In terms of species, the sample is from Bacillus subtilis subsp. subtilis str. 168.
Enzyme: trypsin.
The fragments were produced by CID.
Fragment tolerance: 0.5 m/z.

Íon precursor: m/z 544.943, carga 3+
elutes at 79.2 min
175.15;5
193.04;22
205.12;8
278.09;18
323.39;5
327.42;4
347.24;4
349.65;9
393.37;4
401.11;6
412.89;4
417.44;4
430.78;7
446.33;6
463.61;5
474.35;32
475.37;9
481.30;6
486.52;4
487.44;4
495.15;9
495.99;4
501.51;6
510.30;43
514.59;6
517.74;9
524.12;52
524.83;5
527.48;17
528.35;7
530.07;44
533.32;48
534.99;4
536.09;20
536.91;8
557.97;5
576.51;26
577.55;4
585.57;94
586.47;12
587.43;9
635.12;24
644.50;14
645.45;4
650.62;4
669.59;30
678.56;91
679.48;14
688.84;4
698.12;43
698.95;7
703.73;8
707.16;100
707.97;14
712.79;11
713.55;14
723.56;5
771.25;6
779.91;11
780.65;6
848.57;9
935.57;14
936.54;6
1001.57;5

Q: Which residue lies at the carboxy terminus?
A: Arginine (R).

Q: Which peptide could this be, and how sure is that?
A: {"(+57.02)-YGSVPHSGFGLGLER": "85%", "none of these": "15%"}

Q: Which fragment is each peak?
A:
mz,ion
175.15,y(1)
417.44,y(3)
474.35,y(4)
587.43,y(5)
644.50,y(6)
848.57,y(8)
935.57,y(9)
585.57,y(11)++
635.12,y(12)++
678.56,y(13)++
707.16,y(14)++
278.09,b(2)
349.65,b(6)++
393.37,b(7)++
495.15,b(9)++
524.12,b(10)++
576.51,y(11)-H2O++
669.59,y(13)-H2O++
698.12,y(14)-H2O++
347.24,b(3)-H2O
446.33,b(4)-H2O
533.32,a(5)
475.37,y(4) isotope
645.45,y(6) isotope
936.54,y(9) isotope

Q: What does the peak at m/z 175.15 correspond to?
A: Assignment for m/z 175.15: y(1), i.e. the last residue (R), charge 1+.

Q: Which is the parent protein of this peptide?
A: Asparagine--tRNA ligase (asnS, P39772), residues 390 to 404.

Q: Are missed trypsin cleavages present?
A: No.